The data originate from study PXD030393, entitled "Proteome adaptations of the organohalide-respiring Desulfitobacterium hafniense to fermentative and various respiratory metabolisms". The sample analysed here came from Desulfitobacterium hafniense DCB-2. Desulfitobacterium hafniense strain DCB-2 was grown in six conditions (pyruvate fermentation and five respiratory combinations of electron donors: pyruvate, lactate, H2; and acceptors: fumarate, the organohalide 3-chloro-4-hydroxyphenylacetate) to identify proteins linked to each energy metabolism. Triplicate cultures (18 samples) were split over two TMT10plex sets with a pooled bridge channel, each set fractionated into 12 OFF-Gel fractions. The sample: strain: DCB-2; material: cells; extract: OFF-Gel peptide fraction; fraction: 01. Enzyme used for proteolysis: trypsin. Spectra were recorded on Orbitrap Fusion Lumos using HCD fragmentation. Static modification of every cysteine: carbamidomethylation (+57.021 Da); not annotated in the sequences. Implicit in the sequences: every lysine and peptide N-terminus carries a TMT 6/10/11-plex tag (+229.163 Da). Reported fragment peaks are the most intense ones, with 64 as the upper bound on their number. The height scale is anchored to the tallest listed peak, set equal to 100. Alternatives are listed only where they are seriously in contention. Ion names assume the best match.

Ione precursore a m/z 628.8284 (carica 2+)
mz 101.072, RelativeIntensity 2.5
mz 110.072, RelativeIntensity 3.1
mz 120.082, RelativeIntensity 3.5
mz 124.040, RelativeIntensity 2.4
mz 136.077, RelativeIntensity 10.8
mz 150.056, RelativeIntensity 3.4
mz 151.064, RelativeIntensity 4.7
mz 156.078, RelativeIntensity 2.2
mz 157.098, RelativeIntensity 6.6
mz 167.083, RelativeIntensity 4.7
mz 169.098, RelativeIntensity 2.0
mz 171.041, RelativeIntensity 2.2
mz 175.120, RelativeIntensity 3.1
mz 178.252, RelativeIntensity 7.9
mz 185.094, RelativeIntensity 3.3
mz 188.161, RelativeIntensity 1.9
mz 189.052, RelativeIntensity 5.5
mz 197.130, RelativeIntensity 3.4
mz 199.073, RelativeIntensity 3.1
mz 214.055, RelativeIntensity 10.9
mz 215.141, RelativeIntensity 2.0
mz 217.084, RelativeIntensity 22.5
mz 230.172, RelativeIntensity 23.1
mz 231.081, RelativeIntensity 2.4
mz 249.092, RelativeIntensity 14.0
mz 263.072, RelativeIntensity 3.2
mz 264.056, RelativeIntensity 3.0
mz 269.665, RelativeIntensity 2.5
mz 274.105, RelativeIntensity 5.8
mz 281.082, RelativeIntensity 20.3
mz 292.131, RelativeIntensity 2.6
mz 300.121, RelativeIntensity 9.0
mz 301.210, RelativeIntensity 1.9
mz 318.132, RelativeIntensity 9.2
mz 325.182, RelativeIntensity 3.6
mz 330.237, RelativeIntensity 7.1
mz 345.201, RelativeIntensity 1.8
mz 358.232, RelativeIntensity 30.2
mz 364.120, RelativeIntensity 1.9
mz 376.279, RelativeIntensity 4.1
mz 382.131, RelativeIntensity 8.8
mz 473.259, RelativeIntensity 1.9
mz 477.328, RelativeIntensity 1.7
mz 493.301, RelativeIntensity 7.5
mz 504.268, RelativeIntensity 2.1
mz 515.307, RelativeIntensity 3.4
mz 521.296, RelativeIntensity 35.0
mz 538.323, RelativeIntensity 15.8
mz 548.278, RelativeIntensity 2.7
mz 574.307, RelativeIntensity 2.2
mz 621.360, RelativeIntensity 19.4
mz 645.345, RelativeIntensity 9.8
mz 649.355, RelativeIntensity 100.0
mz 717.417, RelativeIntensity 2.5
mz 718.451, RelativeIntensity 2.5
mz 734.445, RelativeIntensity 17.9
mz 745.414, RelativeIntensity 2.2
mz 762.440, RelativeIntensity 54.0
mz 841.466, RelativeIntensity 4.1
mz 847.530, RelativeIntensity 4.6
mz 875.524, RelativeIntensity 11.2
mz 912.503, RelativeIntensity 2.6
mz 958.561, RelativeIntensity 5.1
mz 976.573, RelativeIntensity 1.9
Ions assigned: immonium Q = 101.072, immonium Y = 136.077, int(IT-H2O) = 197.130, int(IT) = 215.141, y2-CH4SO = 217.084, intact tag = 230.172, int(TM[Oxidation]-H2O) = 231.081, int(TM[Oxidation]) = 249.092, y2-H2O = 263.072, y2 = 281.082, int(YQ) = 292.131, y3-CH4SO = 318.132, a1 = 330.237, b1 = 358.232, y3-H2O = 364.120, y3 = 382.131, a2 = 493.301, b2-NH3 = 504.268, b2 = 521.296, a3 = 621.360, b3 = 649.355, a4 = 734.445, b4-NH3 = 745.414, b4 = 762.440, a5 = 847.530, b5 = 875.524, b6-H2O = 958.561, b6 = 976.573
Peptide candidates:
#1 QYQLITM[Oxidation]D, probability 99%
PTMs: oxidation on M7 | Monoisotopic mass: 1255.6321 Da | Precursor error: +8.0 ppm | Cleavages seen: 6 of 7 | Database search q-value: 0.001 | Protein: 4Fe-4S ferredoxin iron-sulfur binding domain protein (Dhaf_4103, B8FTM0) | Residues: 360-367 | Organism: Desulfitobacterium hafniense